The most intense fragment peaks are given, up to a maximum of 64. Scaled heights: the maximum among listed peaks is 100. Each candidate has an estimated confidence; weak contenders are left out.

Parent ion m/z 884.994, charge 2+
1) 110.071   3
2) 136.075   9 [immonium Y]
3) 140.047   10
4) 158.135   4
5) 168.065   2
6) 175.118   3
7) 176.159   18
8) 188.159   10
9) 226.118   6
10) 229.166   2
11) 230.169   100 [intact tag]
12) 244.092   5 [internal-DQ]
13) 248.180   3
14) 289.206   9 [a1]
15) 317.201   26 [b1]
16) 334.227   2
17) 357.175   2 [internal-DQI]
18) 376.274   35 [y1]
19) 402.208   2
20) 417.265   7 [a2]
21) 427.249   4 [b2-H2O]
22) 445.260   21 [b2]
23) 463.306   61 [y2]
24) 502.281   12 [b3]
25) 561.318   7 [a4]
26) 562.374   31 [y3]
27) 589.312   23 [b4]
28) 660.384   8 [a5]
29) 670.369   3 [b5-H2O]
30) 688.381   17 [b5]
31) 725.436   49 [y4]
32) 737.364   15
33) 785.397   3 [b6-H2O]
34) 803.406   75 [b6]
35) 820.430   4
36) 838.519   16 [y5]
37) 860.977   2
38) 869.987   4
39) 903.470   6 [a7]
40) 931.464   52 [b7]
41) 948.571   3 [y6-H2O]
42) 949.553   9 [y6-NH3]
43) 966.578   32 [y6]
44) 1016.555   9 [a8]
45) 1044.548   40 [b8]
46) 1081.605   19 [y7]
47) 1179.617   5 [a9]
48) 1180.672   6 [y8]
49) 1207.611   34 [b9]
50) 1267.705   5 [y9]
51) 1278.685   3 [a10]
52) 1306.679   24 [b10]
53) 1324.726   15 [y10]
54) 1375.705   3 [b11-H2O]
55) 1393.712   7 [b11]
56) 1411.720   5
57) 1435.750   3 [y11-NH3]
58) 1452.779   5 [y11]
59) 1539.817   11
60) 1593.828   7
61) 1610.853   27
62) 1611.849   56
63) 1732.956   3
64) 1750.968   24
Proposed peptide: [TMT6plex]-SQGSVDQIYVSK[TMT6plex]
Reliability: 0.99
Molecular formula: C72[13C]8H131N17[15N]2O25; Calculated mass: 1767.9773 Da; Matched intensity: 78%; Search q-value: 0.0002; Taxon: Nematostella vectensis; Observed mass: 1767.973 Da; Order not fixed by the main ion series: none

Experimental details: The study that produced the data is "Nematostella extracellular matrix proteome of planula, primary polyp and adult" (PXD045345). The sample was prepared from Nematostella vectensis. Experimental condition: material: decellularized mesoglea (extracellular matrix). Protease: trypsin. The data come from Q Exactive.